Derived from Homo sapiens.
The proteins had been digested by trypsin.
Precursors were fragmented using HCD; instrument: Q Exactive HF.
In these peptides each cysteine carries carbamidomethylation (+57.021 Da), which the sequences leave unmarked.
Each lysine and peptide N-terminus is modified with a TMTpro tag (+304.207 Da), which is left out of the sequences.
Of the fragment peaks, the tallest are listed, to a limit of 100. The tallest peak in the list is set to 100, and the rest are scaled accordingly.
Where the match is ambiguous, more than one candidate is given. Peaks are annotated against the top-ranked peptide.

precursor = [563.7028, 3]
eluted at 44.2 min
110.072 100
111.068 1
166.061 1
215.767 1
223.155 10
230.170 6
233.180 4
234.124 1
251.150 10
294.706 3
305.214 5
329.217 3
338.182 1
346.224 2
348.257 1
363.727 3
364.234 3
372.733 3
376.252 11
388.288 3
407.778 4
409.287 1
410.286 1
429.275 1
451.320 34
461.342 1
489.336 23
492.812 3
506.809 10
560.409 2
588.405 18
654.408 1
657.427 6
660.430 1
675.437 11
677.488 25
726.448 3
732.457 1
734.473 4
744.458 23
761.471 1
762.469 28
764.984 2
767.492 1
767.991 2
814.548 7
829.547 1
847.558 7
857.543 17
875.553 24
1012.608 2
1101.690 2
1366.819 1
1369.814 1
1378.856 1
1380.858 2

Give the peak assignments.
y1 +K 451.320, y3 +LL 677.488, y4 +H 814.548, y4(2+) 407.778, y7 +SSL 1101.690, y9(2+) +LV 657.427, b1 +A 376.252, b2 +L 489.336, b3 +V 588.405, b4 +S 675.437, b5 +S 762.469, b6 +L 875.553, b7 +H 1012.608, b7(2+) 506.809, b5-H2O 744.458, b6-H2O 857.543, a1 348.257, a2 461.342, a3 560.409, a5 734.473, a6 847.558, LH-CO internal 223.155, LH internal 251.150, SLH internal 338.182, LHL internal 364.234, immonium H 110.072, tag ion 305.214

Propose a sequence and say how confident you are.
ALVSSLHLLK [confident]

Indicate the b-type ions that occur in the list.
b1, b2, b3, b4, b5, b6 and b7.

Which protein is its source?
Coatomer subunit gamma-1 (COPG1, Q9Y678), residues 159 to 168.